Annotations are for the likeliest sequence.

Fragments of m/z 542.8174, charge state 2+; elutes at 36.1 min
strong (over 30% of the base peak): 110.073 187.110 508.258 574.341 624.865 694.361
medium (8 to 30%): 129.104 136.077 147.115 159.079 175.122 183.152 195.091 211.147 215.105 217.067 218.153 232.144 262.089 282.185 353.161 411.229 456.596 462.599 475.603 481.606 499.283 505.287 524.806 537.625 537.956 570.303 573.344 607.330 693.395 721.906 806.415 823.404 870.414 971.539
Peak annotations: 147.115 (y_1+) | 218.153 (y_2+) | 573.344 (y_5+) | 971.539 (y_9+)
Best match: IGNNLNQIAK (prob. 90%)
Elemental formula: C46H81N15O15; Precursor error: +15.3 ppm; Matched intensity: 7%; Bonds covered: 4 of 9; Protein's organism: Carnobacterium maltaromaticum; Neutral mass: 1083.620 Da; Residues whose order the peaks leave open: G2-L5, N6-I8

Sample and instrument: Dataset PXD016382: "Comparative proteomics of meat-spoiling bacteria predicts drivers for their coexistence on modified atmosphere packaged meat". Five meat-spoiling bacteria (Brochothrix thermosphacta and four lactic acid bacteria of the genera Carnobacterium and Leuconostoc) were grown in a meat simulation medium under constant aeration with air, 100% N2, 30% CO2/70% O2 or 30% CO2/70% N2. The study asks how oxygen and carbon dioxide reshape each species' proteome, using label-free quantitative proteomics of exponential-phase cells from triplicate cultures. The sample: material: bacterial cells; medium: meat simulation medium; time: exponential growth phase. Enzyme: trypsin. Spectra were recorded on Q Exactive HF-X using HCD fragmentation.